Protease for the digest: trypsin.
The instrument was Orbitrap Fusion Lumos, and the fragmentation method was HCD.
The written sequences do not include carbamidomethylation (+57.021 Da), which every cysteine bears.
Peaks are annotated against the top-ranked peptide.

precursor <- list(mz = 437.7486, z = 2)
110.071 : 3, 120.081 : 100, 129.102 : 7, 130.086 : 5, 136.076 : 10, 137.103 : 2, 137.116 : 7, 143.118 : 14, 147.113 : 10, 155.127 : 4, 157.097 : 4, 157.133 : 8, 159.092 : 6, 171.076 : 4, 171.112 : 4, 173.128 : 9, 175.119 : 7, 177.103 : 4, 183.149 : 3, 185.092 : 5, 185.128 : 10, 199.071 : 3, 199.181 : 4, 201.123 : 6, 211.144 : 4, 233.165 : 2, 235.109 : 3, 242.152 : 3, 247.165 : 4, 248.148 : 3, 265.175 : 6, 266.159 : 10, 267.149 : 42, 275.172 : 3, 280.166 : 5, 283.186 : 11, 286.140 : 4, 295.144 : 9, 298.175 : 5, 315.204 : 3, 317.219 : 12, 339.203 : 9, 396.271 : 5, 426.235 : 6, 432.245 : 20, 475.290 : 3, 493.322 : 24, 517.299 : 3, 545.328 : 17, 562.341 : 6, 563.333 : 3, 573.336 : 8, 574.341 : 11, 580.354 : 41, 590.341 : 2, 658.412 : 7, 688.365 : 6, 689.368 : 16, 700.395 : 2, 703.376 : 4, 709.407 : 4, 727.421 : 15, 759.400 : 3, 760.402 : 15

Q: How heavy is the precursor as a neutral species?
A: 873.483 Da, calculated as (m/z − 1.00728) × 2.

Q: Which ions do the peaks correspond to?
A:
  155.13 y1 +K[+8.0142]
  283.19 y2 +Q
  396.27 y3 +L
  493.32 y4 +P
  247.17 y4(2+)
  580.35 y5 +S
  727.42 y6 +F
  295.14 b2 +FF
  137.12 y1-H2O
  265.18 y2-H2O
  266.16 y2-NH3
  562.34 y5-H2O
  563.33 y5-NH3
  709.41 y6-H2O
  267.15 a2
  157.10 int SP-CO
  183.15 int PL-CO
  185.09 int SP
  211.14 int PL
  235.11 int FS
  242.15 int LQ
  280.17 int SPL-H2O
  298.18 int SPL
  339.20 int PLQ
  426.24 int SPLQ
  120.08 imm. F

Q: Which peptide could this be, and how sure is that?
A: FFSPLQK[+8.0142]
Confidence: almost certain